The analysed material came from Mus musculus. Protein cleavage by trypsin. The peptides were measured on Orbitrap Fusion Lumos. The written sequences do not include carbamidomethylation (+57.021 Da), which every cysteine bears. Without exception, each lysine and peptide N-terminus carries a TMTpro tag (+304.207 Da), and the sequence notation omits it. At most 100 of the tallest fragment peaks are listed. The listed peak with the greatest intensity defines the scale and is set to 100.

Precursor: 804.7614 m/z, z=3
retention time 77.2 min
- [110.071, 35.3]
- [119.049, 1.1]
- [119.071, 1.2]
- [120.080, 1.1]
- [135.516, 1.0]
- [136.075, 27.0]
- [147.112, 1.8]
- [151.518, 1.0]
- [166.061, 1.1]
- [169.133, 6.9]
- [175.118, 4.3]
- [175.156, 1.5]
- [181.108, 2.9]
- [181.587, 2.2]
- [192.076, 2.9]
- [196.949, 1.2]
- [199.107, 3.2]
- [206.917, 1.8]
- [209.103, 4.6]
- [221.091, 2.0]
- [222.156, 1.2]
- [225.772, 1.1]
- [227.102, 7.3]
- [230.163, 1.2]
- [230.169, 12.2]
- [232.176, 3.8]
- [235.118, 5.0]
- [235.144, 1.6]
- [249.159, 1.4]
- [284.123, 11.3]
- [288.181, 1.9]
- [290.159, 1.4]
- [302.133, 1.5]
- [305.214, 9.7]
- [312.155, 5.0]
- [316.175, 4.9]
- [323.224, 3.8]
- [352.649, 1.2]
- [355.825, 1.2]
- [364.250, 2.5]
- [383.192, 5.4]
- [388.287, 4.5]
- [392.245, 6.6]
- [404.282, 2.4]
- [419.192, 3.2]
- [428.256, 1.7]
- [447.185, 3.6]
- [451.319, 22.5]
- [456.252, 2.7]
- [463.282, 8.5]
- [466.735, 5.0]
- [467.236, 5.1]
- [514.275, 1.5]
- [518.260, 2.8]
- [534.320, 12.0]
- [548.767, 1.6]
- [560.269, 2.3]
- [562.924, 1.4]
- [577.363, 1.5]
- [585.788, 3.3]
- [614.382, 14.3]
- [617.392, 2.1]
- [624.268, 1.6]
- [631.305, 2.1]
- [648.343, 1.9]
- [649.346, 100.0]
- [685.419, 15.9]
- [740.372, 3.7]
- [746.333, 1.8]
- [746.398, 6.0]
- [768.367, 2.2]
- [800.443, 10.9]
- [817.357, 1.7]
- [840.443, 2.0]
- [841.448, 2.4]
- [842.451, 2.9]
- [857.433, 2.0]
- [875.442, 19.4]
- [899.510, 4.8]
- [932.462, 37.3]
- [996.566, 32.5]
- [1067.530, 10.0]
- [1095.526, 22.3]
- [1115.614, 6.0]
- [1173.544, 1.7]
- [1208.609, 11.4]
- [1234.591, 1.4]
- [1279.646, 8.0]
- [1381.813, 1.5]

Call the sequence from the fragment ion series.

The precursor is at m/z 804.7614, its charge is 3+, and its neutral mass is 2411.262 Da.

With water plus a proton (19.018) as the starting point, the y ladder from the C-terminus reads:
y1 451.319: +432.301 = K(+304.21)
y2 614.382: +163.063 = Y
y3 685.419: +71.037 = A
y4 800.443: +115.024 = maybe D
y5 899.510: +99.067 = V
y6 996.566: +97.056 = P
From the final y ion to the full peptide (MH+): 1415.70 = residues not identified by this step

b-ion ladder, read starting at the N-terminus, from a single proton (1.007):
b1 392.245: +391.238 = S with the terminal +304.21
b2 463.282: +71.037 = A
b3 534.320: +71.038 = A
b4 649.346: +115.026 = D
b5 746.398: +97.052 = P
b6 875.442: +129.044 = E
b7 932.462: +57.020 = G
b8 1095.526: +163.064 = Y
b9 1208.609: +113.083 = L/I
b10 1279.646: +71.037 = A

Across the two ladders, b 1279.646 to the complement of y 996.566: 137.06 = H

These singly charged ions give only part of the sequence: SAADPEGYLAHPV[115.024]AYK. I and L are not distinguished.

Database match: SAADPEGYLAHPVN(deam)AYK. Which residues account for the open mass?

N(deam) accounts for the 115.024 gap (calc. 115.027).
Whole peptide: calculated 2411.262 Da, measured 2411.262.

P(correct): 99%
Interpreted peaks: imm(H) (110.071), imm(Y) (136.075), internal-AH-28 (181.108), internal-PE-28 (199.107), internal-AH (209.103), internal-GY (221.091), internal-PE (227.102), internal-HP (235.118), internal-ADP (284.123), cleaved tag (305.214), internal-PVN(deam) (312.155), a1 (364.250), internal-PVN(deam)A (383.192), b1 (392.245), internal-PEGY (447.185), y1 (451.319), b2 (463.282), b3 (534.320), internal-PEGYL (560.269), y2 (614.382), internal-PEGYLA (631.305), b4 (649.346), y3 (685.419), b5 (746.398), y4 (800.443), b6-18 (857.433), b6 (875.442), y5 (899.510), b7 (932.462), y6 (996.566), a8 (1067.530), b8 (1095.526), b9 (1208.609), b10 (1279.646)